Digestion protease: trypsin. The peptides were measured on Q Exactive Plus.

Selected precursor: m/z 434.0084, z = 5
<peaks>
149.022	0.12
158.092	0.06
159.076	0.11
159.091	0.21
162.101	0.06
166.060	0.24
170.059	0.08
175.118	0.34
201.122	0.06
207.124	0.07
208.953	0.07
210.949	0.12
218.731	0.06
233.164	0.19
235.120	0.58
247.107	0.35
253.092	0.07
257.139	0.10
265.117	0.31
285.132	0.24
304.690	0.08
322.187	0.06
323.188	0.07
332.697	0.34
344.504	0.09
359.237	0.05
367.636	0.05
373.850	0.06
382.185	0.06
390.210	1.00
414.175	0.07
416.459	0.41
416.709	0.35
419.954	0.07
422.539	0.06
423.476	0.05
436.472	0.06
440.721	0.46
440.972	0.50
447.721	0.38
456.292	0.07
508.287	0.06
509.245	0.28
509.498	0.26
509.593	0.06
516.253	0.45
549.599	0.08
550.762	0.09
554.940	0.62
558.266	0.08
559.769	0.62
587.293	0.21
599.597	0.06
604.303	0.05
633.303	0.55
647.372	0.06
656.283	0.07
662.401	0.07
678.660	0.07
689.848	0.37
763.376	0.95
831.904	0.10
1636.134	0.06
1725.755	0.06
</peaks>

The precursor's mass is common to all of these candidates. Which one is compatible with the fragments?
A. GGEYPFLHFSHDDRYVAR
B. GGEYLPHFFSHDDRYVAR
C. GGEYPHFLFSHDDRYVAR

Answer: C (GGEYPHFLFSHDDRYVAR).

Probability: 0.99
Ion assignments: 390.210 y6(2+); 763.376 y12(2+); 559.769 y9(2+); 554.940 y13(3+); 235.120 int PH; 633.303 y10(2+); 516.253 y8(2+); 447.721 y7(2+); 689.848 y11(2+); 175.118 y1; 332.697 y5(2+); 285.132 int HF; 587.293 y14(3+); 831.904 y13(2+); 257.139 int HF-CO; 344.504 y8(3+); 550.762 y9-H2O(2+); 207.124 int PH-CO; 253.092 int HD; 422.539 y10(3+); 382.185 int PHF; 508.287 y4; 158.092 y1-NH3